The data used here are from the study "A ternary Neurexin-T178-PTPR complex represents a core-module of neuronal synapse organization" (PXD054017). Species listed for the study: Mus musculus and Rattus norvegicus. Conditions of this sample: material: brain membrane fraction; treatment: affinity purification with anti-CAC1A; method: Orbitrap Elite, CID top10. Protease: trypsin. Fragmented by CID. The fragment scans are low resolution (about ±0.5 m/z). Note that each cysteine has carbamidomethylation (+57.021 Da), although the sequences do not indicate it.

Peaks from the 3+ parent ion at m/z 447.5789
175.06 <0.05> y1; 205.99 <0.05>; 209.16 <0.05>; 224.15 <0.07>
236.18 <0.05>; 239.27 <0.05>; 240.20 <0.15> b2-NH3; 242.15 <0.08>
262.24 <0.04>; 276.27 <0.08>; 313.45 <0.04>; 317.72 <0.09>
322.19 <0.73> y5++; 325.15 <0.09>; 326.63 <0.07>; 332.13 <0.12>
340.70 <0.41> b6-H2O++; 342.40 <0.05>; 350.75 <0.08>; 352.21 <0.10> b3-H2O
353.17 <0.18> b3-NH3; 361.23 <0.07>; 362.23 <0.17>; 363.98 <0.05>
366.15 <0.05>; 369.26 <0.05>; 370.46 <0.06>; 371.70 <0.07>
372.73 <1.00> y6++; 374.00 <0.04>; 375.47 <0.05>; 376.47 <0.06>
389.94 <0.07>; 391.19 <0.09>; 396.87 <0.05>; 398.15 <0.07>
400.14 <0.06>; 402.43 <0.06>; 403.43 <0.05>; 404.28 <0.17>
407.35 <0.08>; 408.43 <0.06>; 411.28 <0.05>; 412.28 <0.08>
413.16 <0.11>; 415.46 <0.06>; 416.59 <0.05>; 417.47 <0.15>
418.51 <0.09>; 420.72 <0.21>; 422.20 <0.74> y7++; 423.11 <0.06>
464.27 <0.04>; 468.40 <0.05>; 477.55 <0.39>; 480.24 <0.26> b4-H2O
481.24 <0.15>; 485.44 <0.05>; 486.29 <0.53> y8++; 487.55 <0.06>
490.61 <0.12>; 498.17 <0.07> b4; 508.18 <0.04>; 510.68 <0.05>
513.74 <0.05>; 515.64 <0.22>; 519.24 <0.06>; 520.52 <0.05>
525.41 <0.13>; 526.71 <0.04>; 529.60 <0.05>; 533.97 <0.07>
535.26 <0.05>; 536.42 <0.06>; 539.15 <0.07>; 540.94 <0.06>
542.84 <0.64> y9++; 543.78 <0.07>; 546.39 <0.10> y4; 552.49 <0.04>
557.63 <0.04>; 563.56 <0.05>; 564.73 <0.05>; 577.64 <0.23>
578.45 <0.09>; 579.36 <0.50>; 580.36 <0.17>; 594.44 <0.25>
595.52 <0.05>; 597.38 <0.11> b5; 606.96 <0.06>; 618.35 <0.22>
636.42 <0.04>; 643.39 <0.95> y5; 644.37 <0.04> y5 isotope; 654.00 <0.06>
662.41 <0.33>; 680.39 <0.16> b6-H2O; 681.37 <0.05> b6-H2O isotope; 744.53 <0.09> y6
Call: QQLQVTPENKR - 99%
Modified residues: none | Formula: C56H97N19O19 | Monoisotopic mass: 1339.7208 Da | Stretches of unproven order: E8-K10